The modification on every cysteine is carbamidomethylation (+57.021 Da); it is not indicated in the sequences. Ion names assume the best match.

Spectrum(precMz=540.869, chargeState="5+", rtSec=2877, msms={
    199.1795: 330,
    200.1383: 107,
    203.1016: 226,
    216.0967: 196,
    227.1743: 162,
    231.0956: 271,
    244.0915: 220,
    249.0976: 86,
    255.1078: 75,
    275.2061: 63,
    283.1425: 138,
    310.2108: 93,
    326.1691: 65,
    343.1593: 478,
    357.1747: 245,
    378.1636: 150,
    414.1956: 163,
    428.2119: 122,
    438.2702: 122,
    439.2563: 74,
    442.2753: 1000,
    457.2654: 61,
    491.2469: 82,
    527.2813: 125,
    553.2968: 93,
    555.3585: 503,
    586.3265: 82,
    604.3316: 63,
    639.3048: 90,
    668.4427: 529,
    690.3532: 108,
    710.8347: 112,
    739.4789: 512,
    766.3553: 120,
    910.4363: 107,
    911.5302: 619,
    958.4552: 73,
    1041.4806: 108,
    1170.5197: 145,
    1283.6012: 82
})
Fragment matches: {"199.1795": "a2+", "227.1743": "b2+", "275.2061": "y2+", "310.2108": "b3-H2O+", "378.1636": "internal TEF", "438.2702": "y3+", "439.2563": "b4-H2O+", "457.2654": "b4+", "491.2469": "internal LTEF", "553.2968": "y4+", "586.3265": "b5-H2O+", "604.3316": "b5+", "690.3532": "y5+", "710.8347": "y11++", "766.3553": "y12-NH3++", "910.4363": "y7+", "958.4552": "y16-H2O++", "1041.4806": "y8+", "1170.5197": "y9+", "1283.6012": "y10+"}
Peptide candidates:
* LLTEFYGTNIQHIEMGYHDYKK (confident, 99%)
Elemental formula: C124H182N30O36S
Share of listed intensity explained: 28%
Cleavages seen: 12 of 21
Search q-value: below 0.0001
Protein match: NmrA-like domain-containing protein (PHATRDRAFT_49151, B7G9N5)
Taxon: Phaeodactylum tricornutum
Observed mass: 2699.309 Da
Residues the ladder does not order: T3-E4, Y6-Q11, G16-Y17

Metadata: Sample from Phaeodactylum tricornutum. Cells grown in Mf medium, then 3 days iron-deficient ± 1 µM Ga(III)-DFCH; sonication with digitonin, acetone precipitation, trypsin digestion, ZipTip desalting; nanoLC C18 50 cm, 2 h gradient, Q Exactive Plus, HCD Top20 DDA. Proteolytic enzyme: trypsin. Tandem mass spectra were obtained on Q Exactive Plus.